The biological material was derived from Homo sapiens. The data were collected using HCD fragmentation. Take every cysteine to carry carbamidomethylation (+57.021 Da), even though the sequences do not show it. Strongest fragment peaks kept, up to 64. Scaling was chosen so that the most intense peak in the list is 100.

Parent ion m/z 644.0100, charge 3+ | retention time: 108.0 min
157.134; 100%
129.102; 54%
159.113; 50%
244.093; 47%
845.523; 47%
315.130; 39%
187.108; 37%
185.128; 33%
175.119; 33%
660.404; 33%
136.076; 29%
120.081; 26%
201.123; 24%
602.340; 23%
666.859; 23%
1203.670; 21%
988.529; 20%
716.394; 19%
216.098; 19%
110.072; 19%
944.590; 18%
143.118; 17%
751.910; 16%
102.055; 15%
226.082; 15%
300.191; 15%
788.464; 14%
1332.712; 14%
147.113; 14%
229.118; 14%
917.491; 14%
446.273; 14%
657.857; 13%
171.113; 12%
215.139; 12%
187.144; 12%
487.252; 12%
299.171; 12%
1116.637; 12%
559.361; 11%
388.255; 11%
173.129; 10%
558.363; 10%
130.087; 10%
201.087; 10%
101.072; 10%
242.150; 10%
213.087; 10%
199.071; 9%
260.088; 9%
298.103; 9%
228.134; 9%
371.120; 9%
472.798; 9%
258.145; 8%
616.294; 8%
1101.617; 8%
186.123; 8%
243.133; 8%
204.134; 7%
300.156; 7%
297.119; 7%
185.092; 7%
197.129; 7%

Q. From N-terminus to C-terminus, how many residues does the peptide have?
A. 19 residues in total.

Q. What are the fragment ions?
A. 175.119: y1 +R; 446.273: y4 +SAL; 559.361: y5 +L; 660.404: y6 +T; 845.523: y8 +GK; 944.590: y9 +V; 472.798: y9^2; 1116.637: y11 +GD; 1203.670: y12 +S; 602.340: y12^2; 1332.712: y13 +E; 666.859: y13^2; 716.394: y14^2 +V; 751.910: y15^2 +A; 185.128: b2 +AI; 299.171: b3 +N; 657.857: y13-18^2; 157.134: a2; 260.088: internal SGD; 297.119: internal NEA-18; 300.156: internal EAV; 315.130: internal NEA; 102.055: immonium E

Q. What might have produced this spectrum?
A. AINEAVESGDVGKTLSALR (90%)

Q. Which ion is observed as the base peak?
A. m/z 157.134 corresponds to a2, i.e. the first 2 residues (AI), charge 1+, minus CO.

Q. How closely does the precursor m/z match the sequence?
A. Expected m/z 644.0128; deviation -4.4 ppm.